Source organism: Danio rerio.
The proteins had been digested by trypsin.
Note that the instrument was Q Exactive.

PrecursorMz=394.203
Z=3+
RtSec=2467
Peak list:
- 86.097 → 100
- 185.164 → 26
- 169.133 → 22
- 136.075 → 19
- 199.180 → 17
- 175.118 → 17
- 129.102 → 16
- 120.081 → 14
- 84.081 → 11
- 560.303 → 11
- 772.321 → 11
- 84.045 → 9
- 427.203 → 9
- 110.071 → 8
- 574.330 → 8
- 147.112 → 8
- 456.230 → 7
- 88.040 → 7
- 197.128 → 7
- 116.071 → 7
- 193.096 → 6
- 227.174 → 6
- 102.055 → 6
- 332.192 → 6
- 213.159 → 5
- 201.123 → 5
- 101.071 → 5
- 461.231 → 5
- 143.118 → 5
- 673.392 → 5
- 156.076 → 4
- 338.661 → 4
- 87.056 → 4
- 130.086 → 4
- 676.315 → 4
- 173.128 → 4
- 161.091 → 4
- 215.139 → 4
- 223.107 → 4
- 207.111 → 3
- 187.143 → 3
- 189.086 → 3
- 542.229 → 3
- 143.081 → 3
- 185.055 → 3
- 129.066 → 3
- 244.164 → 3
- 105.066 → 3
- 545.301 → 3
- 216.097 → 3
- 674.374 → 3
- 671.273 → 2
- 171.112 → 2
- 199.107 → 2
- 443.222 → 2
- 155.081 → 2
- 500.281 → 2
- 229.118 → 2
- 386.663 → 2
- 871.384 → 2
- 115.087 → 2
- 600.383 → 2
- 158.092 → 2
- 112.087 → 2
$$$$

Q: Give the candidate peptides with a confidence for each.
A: LVPVTEDHDR (0.99)

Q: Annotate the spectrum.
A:
mz,ion
86.097,imm(L/I)
185.164,a2
175.118,y1
772.321,y6
84.045,imm(E-H2O)
427.203,y3
110.071,imm(H)
88.040,imm(D)
102.055,imm(E)
213.159,b2
542.229,y4
671.273,y5
386.663,y6 2+
871.384,y7
158.092,y1-NH3
112.087,imm(R-NH3)

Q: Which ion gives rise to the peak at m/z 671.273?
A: At m/z 671.273 the ion is y5, which denotes the last 5 residues (EDHDR), charge 1+.

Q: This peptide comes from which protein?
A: Flavin reductase (NADPH) (blvrb, A0A8M1N0W6), residues 126 to 135.

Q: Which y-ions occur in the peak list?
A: y1, y3, y4, y5, y6 and y7.

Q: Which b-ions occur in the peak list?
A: b2.